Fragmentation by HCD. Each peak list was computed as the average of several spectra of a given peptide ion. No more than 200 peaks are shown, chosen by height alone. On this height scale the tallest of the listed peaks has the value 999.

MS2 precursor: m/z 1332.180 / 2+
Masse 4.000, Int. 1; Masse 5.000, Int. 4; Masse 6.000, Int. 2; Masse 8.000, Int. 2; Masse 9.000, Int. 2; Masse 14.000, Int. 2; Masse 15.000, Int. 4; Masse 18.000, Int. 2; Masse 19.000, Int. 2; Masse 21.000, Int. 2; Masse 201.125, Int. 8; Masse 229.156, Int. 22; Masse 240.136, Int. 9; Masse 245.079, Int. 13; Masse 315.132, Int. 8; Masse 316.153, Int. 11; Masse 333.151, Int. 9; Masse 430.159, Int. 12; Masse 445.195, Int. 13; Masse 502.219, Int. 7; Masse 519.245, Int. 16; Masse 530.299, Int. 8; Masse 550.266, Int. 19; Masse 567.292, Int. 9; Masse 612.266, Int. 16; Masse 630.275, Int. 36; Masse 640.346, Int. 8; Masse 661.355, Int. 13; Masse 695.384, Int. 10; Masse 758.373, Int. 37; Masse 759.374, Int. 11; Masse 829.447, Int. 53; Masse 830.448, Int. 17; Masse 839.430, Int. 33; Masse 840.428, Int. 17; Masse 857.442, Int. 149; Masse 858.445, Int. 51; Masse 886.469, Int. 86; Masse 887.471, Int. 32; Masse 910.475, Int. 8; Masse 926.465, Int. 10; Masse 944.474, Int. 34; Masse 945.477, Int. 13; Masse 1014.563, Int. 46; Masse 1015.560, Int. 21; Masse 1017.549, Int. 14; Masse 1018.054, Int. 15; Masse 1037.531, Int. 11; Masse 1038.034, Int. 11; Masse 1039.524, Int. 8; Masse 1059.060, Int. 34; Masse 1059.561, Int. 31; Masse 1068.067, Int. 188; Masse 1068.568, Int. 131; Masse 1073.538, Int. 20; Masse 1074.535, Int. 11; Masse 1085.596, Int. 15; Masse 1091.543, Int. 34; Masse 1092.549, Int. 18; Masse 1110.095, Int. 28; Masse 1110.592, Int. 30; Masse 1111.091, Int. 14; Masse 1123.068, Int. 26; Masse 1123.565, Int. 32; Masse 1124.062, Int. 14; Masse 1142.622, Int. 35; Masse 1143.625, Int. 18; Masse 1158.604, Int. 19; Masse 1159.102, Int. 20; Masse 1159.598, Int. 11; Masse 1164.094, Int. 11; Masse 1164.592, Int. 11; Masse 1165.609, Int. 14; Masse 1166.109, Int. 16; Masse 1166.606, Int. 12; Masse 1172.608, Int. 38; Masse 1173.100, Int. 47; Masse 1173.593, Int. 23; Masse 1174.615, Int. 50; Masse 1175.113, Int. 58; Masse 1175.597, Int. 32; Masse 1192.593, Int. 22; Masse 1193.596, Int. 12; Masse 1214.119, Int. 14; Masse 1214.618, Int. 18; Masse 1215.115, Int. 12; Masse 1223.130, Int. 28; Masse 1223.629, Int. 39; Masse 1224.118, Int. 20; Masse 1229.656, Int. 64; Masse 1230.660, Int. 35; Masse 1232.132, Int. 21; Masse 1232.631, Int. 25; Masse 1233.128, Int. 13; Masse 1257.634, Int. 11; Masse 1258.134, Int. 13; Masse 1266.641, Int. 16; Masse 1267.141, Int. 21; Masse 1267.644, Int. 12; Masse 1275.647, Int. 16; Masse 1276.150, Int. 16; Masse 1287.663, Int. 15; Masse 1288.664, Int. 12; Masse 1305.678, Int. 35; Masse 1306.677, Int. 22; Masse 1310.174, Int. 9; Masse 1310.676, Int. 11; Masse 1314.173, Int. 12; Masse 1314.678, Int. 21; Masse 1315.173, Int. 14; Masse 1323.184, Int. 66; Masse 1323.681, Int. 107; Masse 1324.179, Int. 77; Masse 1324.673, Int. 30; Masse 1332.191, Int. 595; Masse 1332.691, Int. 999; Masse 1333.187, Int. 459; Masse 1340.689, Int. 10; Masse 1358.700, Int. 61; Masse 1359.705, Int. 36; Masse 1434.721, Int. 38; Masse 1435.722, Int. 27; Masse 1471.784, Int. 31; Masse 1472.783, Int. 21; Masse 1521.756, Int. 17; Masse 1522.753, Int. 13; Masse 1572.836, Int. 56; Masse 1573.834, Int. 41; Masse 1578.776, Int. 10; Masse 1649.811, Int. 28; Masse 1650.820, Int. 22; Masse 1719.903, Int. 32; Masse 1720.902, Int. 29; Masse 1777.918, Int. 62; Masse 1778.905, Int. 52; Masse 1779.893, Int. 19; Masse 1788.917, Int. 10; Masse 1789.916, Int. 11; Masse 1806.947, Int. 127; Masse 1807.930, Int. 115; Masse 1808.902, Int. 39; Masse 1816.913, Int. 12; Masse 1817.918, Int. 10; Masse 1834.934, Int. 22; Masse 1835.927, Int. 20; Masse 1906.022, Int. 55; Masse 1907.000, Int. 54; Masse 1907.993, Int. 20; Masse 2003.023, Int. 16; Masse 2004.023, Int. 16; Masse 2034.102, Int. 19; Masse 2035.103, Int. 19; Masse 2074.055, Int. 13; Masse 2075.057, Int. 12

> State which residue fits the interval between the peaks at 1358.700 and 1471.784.
The match is leucine or isoleucine (L/I): gap 113.084, residue mass 113.084.

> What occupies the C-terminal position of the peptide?
Leucine or isoleucine (L/I)

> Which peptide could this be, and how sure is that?
SLDEGQKVSFTIESGAKGPAAGNVTSL, 0.99

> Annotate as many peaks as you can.
b2 (201.13), internal PAA (240.14), internal DE (245.08), internal EGQ (315.13), b3 (316.15), internal DEGQ (430.16), b4 (445.20), b5 (502.22), b6-H2O (612.27), b6 (630.28), y7 (661.36), b7 (758.37), b7 iso1 (759.37), y9 (829.45), y9 iso1 (830.45), b8-H2O (839.43), b8-H2O iso1 (840.43), b8 (857.44), b8 iso1 (858.45), y10 (886.47), y10 iso1 (887.47), b9-H2O (926.47), b9 (944.47), b9 iso1 (945.48), y11 (1014.56), y11 iso1 (1015.56), y21++ (1017.55), y21++ iso1 (1018.05), b21++ (1037.53), b21++ iso1 (1038.03), b10-H2O (1073.54), b10-H2O iso1 (1074.54), y12 (1085.60), b10 (1091.54), b10 iso1 (1092.55), y23++ (1110.10), y23++ iso1 (1110.59), y23++ iso2 (1111.09), b23++ (1123.07), b23++ iso1 (1123.57), b23++ iso2 (1124.06), y13 (1142.62), y13 iso1 (1143.63), b24-NH3++ (1164.09), a11 (1164.59), y24-H2O++ (1165.61), y24-H2O++ iso1 (1166.11), y24-H2O++ iso2 (1166.61), b24++ (1172.61), b24++ iso1 (1173.10), b24++ iso2 (1173.59), y24++ (1174.62), y24++ iso1 (1175.11), y24++ iso2 (1175.60), b11 (1192.59), b11 iso1 (1193.60), b25-H2O++ (1214.12), b25-H2O++ iso1 (1214.62), b25-H2O++ iso2 (1215.12), b25++ (1223.13), b25++ iso1 (1223.63), b25++ iso2 (1224.12), y14 (1229.66), y14 iso1 (1230.66), y25++ (1232.13), y25++ iso1 (1232.63), y25++ iso2 (1233.13), b26-H2O++ (1257.63), b26-H2O++ iso1 (1258.13), b26++ (1266.64), b26++ iso1 (1267.14), b26++ iso2 (1267.64), b12-H2O (1287.66), b12-H2O iso1 (1288.66), b12 (1305.68), b12 iso1 (1306.68), p-H2O++ (1323.18), p-H2O++ iso1 (1323.68), p-H2O++ iso2 (1324.18), p-H2O++ iso3 (1324.67), p++ (1332.19), p++ iso1 (1332.69), p++ iso2 (1333.19), y15-H2O (1340.69), y15 (1358.70), y15 iso1 (1359.71), b13 (1434.72), b13 iso1 (1435.72), y16 (1471.78), y16 iso1 (1472.78), b14 (1521.76), b14 iso1 (1522.75), y17 (1572.84), y17 iso1 (1573.83), b15 (1578.78), b16 (1649.81), b16 iso1 (1650.82), y18 (1719.90), y18 iso1 (1720.90), b17 (1777.92), b17 iso1 (1778.91), b17 iso2 (1779.89), y19-H2O (1788.92), y19-H2O iso1 (1789.92), y19 (1806.95), y19 iso1 (1807.93), b18-H2O (1816.91), b18-H2O iso1 (1817.92), b18 (1834.93), b18 iso1 (1835.93), b20 (2003.02), b20 iso1 (2004.02), y21 (2034.10), y21 iso1 (2035.10), b21 (2074.06), b21 iso1 (2075.06)

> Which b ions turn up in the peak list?
b2, b3, b4, b5, b6, b7, b8, b9, b10, b11, b12, b13, b14, b15, b16, b17, b18, b20, b21, b23, b24, b25 and b26.

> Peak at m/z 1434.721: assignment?
Ion: b13. m/z: 1434.721. Corresponds to the first 13 residues (SLDEGQKVSFTIE), charge 1+.

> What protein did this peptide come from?
Cold shock protein CspA (cspA, P0A9X9), residues 44 to 70.